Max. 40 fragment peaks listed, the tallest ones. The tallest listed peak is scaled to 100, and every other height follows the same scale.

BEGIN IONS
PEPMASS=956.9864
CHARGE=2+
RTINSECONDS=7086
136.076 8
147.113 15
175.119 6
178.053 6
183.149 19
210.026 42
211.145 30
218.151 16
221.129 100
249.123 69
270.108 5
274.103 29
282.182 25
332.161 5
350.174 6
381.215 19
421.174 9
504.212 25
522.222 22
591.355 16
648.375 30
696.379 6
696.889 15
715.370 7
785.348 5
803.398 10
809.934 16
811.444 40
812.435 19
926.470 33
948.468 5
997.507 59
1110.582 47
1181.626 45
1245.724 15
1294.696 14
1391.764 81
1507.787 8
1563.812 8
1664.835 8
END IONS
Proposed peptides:
#1 TFTGDPLALADYGPLYAK (prob. 99%)
Modified residues: none
Formula: C90H133N19O27
Error: -1.9 ppm
Explained intensity: 85%
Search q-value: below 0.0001
Precursor neutral mass: 1911.958 Da
Fragment annotation:
* 221.129 = a2
* 1391.764 = y13
* 249.123 = b2
* 997.507 = y9
* 1110.582 = y10
* 1181.626 = y11
* 811.444 = y7
* 926.470 = y8
* 211.145 = int. PL
* 648.375 = y6
* 274.103 = int. TGD
* 282.182 = int. PLA
* 504.212 = b5-H2O
* 522.222 = b5
* 381.215 = y3
* 183.149 = int. PL-CO
* 591.355 = y5
* 218.151 = y2
* 147.113 = y1
* 1294.696 = y12
* 803.398 = b8
* 421.174 = int. FTGD
* 136.076 = immonium Y
* 1563.812 = y15
* 1664.835 = y16
* 696.379 = y13(2+)
* 350.174 = b3
* 948.468 = parent-NH3(2+)
* 270.108 = int. GDP
* 332.161 = b3-H2O

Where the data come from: The digestion used trypsin. Spectra were acquired on Q Exactive.